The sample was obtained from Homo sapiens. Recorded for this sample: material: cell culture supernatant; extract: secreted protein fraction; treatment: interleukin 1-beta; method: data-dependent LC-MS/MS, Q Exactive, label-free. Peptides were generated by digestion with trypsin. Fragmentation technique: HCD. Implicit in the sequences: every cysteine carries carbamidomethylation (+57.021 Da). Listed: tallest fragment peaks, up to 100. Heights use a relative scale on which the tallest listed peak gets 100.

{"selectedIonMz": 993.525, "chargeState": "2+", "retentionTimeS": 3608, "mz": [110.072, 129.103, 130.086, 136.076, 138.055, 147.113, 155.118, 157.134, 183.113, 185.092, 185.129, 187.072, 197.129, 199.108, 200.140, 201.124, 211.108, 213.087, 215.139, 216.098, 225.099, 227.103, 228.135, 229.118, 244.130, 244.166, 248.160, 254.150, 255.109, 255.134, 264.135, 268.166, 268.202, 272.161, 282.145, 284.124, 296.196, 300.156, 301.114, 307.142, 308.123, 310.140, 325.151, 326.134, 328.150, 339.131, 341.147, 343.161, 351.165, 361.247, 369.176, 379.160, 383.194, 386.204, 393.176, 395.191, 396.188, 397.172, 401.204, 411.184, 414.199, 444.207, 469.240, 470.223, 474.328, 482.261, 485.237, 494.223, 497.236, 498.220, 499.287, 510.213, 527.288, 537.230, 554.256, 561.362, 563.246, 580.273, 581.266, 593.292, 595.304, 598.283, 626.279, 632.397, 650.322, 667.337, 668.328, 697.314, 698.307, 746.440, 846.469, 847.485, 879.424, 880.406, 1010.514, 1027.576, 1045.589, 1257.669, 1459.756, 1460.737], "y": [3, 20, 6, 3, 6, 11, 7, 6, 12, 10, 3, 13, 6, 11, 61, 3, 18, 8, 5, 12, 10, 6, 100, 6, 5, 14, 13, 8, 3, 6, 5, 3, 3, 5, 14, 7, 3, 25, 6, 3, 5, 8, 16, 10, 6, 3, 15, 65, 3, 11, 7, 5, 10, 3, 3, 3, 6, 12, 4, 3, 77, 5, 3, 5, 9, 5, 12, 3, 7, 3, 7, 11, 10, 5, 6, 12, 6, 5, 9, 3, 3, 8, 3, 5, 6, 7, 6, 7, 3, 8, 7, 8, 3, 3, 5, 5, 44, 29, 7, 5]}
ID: NLDAITTPDPTTNASLLTK
Confidence: 0.99
PTMs: none | Elemental formula: C85H144N22O32 | Calculated monoisotopic mass: 1985.0317 Da | Share of listed intensity explained: 69% | Cleavages seen: 14 of 18 | Organism: Homo sapiens | Precursor neutral mass: 1985.035 Da
Ion assignments: y(1)-H2O+ at 129.103; y(1)-NH3+ at 130.086; y(1)+ at 147.113; internal AI-CO at 157.134; internal SL-H2O at 183.113; internal PD-CO at 185.092; internal AI at 185.129; internal DA at 187.072; internal IT-H2O at 197.129; internal TP at 199.108; a(2)+ at 200.140; internal SL at 201.124; b(2)-NH3+ at 211.108; internal PD at 213.087; internal IT at 215.139; internal TN at 216.098; b(2)+ at 228.135; internal LD at 229.118; y(2)+ at 248.160; internal ASL-H2O at 254.150; internal ASL at 272.161; internal LDA at 300.156; internal PDP at 310.140; b(3)-H2O+ at 325.151; b(3)-NH3+ at 326.134; b(3)+ at 343.161; y(3)+ at 361.247; a(4)+ at 386.204; b(4)-H2O+ at 396.188; b(4)-NH3+ at 397.172; internal DAIT at 401.204; b(4)+ at 414.199; y(4)+ at 474.328; internal PTTNA at 485.237; y(5)+ at 561.362; internal PDPTTN at 626.279; y(6)+ at 632.397; y(7)+ at 746.440; y(8)+ at 847.485; y(10)-H2O+ at 1027.576; y(10)+ at 1045.589; y(12)+ at 1257.669; y(14)+ at 1459.756